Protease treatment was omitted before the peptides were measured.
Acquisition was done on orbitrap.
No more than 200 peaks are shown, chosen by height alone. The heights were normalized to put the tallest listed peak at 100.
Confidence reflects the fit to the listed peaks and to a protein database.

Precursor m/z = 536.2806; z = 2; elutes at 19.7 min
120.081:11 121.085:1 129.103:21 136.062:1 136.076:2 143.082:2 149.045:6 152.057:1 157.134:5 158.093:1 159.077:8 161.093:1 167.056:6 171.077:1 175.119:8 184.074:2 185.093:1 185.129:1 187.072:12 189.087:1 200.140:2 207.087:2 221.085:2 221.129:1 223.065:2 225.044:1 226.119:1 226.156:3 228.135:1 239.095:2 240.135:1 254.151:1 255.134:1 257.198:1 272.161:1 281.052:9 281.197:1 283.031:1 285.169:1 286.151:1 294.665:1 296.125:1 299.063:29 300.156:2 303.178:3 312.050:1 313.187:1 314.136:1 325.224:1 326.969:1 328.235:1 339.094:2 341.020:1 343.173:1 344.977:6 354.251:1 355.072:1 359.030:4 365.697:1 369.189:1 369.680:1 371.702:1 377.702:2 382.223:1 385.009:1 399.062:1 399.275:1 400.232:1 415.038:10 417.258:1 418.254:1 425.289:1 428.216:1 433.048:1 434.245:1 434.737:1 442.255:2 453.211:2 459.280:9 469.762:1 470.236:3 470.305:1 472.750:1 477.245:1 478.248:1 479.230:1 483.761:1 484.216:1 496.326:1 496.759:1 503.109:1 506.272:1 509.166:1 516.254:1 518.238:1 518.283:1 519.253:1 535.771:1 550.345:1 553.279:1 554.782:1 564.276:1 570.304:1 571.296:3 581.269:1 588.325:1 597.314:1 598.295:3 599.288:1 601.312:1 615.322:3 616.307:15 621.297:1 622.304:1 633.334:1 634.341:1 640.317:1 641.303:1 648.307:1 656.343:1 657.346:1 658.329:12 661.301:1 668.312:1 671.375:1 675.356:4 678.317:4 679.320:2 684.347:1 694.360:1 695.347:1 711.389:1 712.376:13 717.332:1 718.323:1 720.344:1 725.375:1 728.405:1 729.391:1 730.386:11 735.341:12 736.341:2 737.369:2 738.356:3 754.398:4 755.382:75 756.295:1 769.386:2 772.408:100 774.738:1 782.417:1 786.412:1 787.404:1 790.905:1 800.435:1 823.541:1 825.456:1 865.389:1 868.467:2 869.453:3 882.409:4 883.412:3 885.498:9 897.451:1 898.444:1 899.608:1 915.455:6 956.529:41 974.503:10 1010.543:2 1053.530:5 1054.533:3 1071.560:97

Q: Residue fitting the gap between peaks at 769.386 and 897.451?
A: The spacing of 128.065 matches glutamine (Q), whose residue mass is 128.059.

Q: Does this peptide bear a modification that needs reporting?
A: No modification to report.

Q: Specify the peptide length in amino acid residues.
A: 9 amino acid residues.

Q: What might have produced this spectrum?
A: DAIPSERQR
Probability correct: 0.99

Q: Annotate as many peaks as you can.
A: int(AI-CO) = 157.134, y(1)-NH3 = 158.093, a(2) = 159.077, y(1) = 175.119, int(PS) = 185.093, int(AI) = 185.129, b(2) = 187.072, a(3) = 272.161, y(2)-H2O = 285.169, y(2)-NH3 = 286.151, y(4)++ = 294.665, int(PSE-H2O) = 296.125, b(3) = 300.156, y(2) = 303.178, int(PSE) = 314.136, y(6)-H2O++ = 377.702, y(7)-H2O++ = 434.245, y(7)-NH3++ = 434.737, y(3)-NH3 = 442.255, y(3) = 459.280, y(8)-H2O++ = 469.762, int(PSER) = 470.236, y(4)-NH3 = 571.296, y(4) = 588.325, int(PSERQ) = 598.295, y(5)-NH3 = 658.329, y(5) = 675.356, y(6)-H2O = 754.398, y(6)-NH3 = 755.382, b(7) = 769.386, y(6) = 772.408, y(7)-NH3 = 868.467, a(8) = 869.453, y(7) = 885.498, b(8) = 897.451, y(8) = 956.529, p = 1071.560